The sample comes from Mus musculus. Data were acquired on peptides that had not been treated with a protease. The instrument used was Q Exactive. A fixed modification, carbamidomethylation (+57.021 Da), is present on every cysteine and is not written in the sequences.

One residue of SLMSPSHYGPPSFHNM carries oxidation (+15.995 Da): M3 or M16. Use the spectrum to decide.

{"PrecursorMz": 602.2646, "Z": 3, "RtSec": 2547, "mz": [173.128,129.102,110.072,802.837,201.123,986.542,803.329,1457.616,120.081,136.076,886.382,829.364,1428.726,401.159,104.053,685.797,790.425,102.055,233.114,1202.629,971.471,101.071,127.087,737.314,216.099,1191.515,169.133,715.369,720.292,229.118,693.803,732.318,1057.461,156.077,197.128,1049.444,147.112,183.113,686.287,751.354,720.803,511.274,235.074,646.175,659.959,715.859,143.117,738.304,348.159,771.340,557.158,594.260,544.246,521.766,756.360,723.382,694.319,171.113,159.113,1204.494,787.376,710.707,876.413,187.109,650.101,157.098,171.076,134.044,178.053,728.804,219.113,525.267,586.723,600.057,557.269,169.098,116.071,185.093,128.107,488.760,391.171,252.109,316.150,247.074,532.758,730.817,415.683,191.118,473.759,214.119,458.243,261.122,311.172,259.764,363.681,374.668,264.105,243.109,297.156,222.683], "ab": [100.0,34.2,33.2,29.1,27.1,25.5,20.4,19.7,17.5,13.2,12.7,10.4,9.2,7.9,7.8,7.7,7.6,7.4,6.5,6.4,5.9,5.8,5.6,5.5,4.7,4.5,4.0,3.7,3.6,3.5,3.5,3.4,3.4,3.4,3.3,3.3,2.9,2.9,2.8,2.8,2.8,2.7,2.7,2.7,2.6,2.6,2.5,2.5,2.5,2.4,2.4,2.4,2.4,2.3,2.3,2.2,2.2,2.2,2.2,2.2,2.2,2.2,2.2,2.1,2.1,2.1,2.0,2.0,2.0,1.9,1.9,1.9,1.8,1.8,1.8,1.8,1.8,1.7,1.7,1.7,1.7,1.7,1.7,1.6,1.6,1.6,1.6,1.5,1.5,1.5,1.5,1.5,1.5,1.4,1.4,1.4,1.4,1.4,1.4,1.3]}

The peptide is SLM[Oxidation]SPSHYGPPSFHNM, with the modification on M3. Checked against y7 at 829.364, y8 at 886.382 and y13 at 1457.616: M3 fits, no fit for M16.

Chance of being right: 95%
Peak assignments:
| m/z | ion |
|---|---|
| 104.053 | imm(M) |
| 110.072 | imm(H) |
| 120.081 | imm(F) |
| 136.076 | imm(Y) |
| 157.098 | int. SP-CO |
| 173.128 | a2 |
| 183.113 | b2-H2O |
| 185.093 | int. SP |
| 201.123 | b2 |
| 235.074 | int. M[Oxidation]S |
| 247.074 | y2-NH3 |
| 252.109 | int. HN |
| 264.105 | y2 |
| 348.159 | b3 |
| 401.159 | y3 |
| 685.797 | y12++ |
| 693.803 | b13-H2O++ |
| 720.803 | y13-NH3++ |
| 732.318 | y6 |
| 771.340 | b14++ |
| 802.837 | y14++ |
| 829.364 | y7 |
| 886.382 | y8 |
| 1049.444 | y9 |
| 1457.616 | y13 |